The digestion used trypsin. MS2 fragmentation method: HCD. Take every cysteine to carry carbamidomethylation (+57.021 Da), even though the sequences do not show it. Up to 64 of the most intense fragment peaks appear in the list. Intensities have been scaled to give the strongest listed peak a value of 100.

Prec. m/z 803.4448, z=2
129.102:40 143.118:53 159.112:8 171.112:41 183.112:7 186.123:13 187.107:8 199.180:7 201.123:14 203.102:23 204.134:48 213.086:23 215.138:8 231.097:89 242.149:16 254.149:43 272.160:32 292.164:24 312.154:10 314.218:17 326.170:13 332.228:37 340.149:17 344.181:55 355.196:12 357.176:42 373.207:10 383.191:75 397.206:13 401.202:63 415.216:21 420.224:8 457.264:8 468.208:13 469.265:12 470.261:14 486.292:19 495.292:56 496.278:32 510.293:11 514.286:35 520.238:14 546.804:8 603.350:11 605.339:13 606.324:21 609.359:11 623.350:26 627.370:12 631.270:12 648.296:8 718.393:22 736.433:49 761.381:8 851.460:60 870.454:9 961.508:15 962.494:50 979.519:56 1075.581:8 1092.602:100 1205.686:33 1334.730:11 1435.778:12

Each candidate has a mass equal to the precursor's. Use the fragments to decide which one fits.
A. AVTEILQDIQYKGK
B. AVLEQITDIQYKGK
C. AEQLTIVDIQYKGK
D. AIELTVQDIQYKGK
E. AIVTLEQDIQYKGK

AVTEILQDIQYKGK, candidate A. The matched b and y ions number 20 for A, 10 for B, 7 for C, 9 for D and 9 for E.

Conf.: very strong, 99%
Peak identities:
| m/z | ion |
|---|---|
| 204.13 | y(2) +GK |
| 332.23 | y(3) +K |
| 495.29 | y(4) +Y |
| 623.35 | y(5) +Q |
| 736.43 | y(6) +I |
| 851.46 | y(7) +D |
| 979.52 | y(8) +Q |
| 1092.60 | y(9) +L |
| 546.80 | y(9)++ |
| 1205.69 | y(10) +I |
| 603.35 | y(10)++ |
| 1334.73 | y(11) +E |
| 1435.78 | y(12) +T |
| 718.39 | y(12)++ |
| 171.11 | b(2) +AV |
| 272.16 | b(3) +T |
| 401.20 | b(4) +E |
| 514.29 | b(5) +I |
| 627.37 | b(6) +L |
| 870.45 | b(8) +QD |
| 129.10 | y(1)-H2O |
| 186.12 | y(2)-H2O |
| 187.11 | y(2)-NH3 |
| 314.22 | y(3)-H2O |
| 606.32 | y(5)-NH3 |
| 961.51 | y(8)-H2O |
| 962.49 | y(8)-NH3 |
| 1075.58 | y(9)-NH3 |
| 254.15 | b(3)-H2O |
| 383.19 | b(4)-H2O |
| 496.28 | b(5)-H2O |
| 609.36 | b(6)-H2O |
| 143.12 | a(2) |
| 373.21 | a(4) |
| 486.29 | a(5) |
| 183.11 | int(VT-H2O) |
| 201.12 | int(VT) |
| 203.10 | int(TE-CO) |
| 213.09 | int(TE-H2O) |
| 231.10 | int(TE) |
| 242.15 | int(LQ) |
| 292.16 | int(YK) |
| 326.17 | int(TEI-H2O) |
| 344.18 | int(TEI) |
| 357.18 | int(LQD) |
| 420.22 | int(QYK) |
| 457.26 | int(TEIL) |
| 470.26 | int(ILQD) |
| 520.24 | int(DIQY) |